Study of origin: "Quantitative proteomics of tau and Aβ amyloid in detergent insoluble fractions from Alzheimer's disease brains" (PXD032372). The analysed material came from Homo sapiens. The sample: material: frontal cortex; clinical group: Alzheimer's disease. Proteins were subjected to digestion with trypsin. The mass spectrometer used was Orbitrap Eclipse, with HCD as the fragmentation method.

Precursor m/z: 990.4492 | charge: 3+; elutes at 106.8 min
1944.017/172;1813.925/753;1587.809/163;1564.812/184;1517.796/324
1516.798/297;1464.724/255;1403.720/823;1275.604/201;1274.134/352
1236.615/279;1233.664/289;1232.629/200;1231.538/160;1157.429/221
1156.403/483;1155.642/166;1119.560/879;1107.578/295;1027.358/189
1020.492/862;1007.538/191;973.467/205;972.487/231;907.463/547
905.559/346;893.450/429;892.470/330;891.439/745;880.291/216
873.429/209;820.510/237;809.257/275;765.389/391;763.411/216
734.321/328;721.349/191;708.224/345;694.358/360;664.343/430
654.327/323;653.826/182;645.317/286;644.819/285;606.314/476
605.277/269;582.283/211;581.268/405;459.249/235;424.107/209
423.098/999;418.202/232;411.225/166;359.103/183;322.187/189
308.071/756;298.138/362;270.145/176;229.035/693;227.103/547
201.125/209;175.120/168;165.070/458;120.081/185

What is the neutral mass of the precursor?
With 1.00728 as the proton mass, (m/z − 1.00728) × 3 = 2968.326 Da.

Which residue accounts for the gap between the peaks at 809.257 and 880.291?
The interval measures 71.034 and matches alanine (A), residue mass 71.037.

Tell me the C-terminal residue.
Phenylalanine (F)

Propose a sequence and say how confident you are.
M[+15.9949]C[+57.0215]DPGMTAFEPEALGNLVEGLDFHRF (confidence 99%)

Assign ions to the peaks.
120.08  F immonium
227.10  int(EP)
298.14  int(PEA)
308.07  b2
322.19  y2
359.10  b3-CH4SO
411.23  int(PEAL)
423.10  b3
459.25  y3
582.28  int(PEALGN)
605.28  int(PGMTAF)
606.31  y4
708.22  b6
721.35  y5
809.26  b7
873.43  y7-H2O
880.29  b8
891.44  y7
907.46  y16++
1020.49  y8
1027.36  b9
1119.56  y9
1156.40  b10
1232.63  y10
1274.13  y23++
1403.72  y12
1516.80  y13
1517.80  y13 13C
1587.81  y14
1813.93  y16

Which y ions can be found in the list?
y2, y3, y4, y5, y7, y8, y9, y10, y12, y13, y14, y16 and y23.

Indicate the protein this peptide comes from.
Calcium/calmodulin-dependent protein kinase type II subunit alpha (CAMK2A, Q9UQM7), residues 372 to 397.

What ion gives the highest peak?
The ion at m/z 423.098 is b3, corresponding to the first 3 residues (MCD), charge 1+.